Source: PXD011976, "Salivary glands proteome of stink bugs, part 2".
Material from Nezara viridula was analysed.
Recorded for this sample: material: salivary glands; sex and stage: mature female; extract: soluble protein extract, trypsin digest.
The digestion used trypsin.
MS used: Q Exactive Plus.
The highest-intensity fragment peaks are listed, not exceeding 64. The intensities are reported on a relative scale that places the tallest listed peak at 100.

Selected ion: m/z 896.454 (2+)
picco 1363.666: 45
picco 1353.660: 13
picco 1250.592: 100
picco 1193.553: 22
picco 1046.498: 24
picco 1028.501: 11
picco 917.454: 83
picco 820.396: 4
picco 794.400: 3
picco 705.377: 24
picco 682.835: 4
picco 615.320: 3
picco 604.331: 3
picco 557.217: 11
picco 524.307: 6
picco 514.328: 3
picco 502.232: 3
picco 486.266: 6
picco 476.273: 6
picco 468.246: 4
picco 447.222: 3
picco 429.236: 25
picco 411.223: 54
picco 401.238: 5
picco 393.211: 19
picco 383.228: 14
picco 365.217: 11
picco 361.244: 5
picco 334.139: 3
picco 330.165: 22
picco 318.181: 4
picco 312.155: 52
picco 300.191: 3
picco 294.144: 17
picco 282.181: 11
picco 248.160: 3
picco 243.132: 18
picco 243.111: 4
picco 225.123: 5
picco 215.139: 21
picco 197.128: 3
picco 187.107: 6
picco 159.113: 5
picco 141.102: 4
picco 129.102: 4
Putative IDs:
1. ELSVIGFEPDTGADLTK	firm
PTMs: none
Formula: C79H126N18O29
Share of listed intensity explained: 84%
Bond coverage: 13 of 16
Interpreted peaks: y12 = 1250.592 | y9 = 917.454 | b4-18 = 411.223 | b3-18 = 312.155 | y13 = 1363.666 | b4 = 429.236 | y7 = 705.377 | y10 = 1046.498 | b3 = 330.165 | y11 = 1193.553 | a2 = 215.139 | b2 = 243.132 | internal-PDTGAD = 557.217 | internal-LSV-18 = 282.181 | y10-18 = 1028.501 | internal-SV = 187.107 | b5-18 = 524.307 | y4 = 476.273 | internal-SV-28 = 159.113 | y3 = 361.244 | b2-18 = 225.123 | a4 = 401.238 | internal-IGF = 318.181 | y8 = 820.396 | y1-18 = 129.102 | y2 = 248.160 | y6 = 604.331 | internal-IGFE = 447.222 | internal-GFE = 334.139 | internal-LSV = 300.191